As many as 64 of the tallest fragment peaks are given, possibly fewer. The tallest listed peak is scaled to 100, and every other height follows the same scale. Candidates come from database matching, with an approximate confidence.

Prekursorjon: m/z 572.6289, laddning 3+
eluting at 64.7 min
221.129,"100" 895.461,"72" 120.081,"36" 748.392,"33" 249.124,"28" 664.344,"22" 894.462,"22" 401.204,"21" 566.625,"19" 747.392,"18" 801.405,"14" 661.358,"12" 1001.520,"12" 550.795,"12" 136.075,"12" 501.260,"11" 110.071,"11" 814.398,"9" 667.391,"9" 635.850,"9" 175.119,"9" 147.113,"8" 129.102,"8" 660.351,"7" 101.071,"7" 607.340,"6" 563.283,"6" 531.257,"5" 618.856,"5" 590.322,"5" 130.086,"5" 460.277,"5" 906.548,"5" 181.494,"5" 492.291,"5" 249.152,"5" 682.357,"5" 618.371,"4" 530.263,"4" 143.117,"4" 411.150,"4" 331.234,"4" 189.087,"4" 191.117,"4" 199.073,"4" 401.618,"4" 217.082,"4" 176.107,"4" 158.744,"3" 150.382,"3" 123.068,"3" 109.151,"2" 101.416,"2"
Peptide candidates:
* QTDTGLVSLHGDVAFR (prob. 99%)
Matched intensity: 30% | Cleavages seen: 8 of 15 | Taxon: Toxoplasma gondii | Measured neutral mass: 1714.865 Da | Residues the ladder does not order: Q1-T4, S8-L9, G11-D12, V13-F15
Interpreted peaks: 101.071 is a1, 110.071 is Imm-H, 120.081 is Imm-F, 175.119 is y1, 401.204 is y7++, 492.291 is y4, 501.260 is y9++, 550.795 is y10++, 566.625 is p-H2O+++, 607.340 is y11++, 635.850 is y12++, 664.344 is y6, 801.405 is y7, 1001.520 is y9
Likely also present: TFFSAEELAK [z=2] - 147.113 is y1, 249.124 is b2, 331.234 is y3, 460.277 is y4, 747.392 is y7, 894.462 is y8

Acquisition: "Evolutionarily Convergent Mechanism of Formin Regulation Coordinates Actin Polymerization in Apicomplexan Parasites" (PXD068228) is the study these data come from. Source species: Toxoplasma gondii ME49. Sample conditions: strain: ME49; extract: in-gel tryptic digest. Proteins were proteolysed with trypsin. MS/MS acquired on Orbitrap Eclipse.